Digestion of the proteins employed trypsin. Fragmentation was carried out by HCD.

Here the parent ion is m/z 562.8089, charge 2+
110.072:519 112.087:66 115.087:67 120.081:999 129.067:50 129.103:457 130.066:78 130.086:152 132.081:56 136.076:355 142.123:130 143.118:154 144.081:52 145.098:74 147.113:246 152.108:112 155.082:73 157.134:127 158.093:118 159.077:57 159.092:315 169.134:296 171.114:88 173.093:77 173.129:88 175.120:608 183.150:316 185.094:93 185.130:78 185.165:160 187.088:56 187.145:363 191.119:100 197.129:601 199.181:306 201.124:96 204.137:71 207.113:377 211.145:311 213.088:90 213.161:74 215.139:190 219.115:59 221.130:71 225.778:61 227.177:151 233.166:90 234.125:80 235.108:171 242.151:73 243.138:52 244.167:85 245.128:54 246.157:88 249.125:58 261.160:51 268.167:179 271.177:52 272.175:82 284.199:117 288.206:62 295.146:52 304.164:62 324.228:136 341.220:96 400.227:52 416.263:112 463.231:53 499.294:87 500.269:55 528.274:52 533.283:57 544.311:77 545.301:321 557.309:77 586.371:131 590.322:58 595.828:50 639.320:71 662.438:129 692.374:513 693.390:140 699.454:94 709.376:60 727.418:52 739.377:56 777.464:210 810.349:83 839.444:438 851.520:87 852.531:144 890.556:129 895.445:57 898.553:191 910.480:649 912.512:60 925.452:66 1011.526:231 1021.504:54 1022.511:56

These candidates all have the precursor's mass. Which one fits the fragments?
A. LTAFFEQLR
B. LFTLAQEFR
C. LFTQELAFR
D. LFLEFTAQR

A (LTAFFEQLR).

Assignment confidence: 99%
Marked peaks:
imm(R-NH3): 112.087
imm(F): 120.081
y1-NH3: 158.093
y1: 175.120
a2: 187.145
b2-H2O: 197.129
b2: 215.139
b3-H2O: 268.167
y2-NH3: 271.177
y2: 288.206
y3: 416.263
y4-NH3: 528.274
y4: 545.301
y5: 692.374
y6: 839.444
y7: 910.480
y8: 1011.526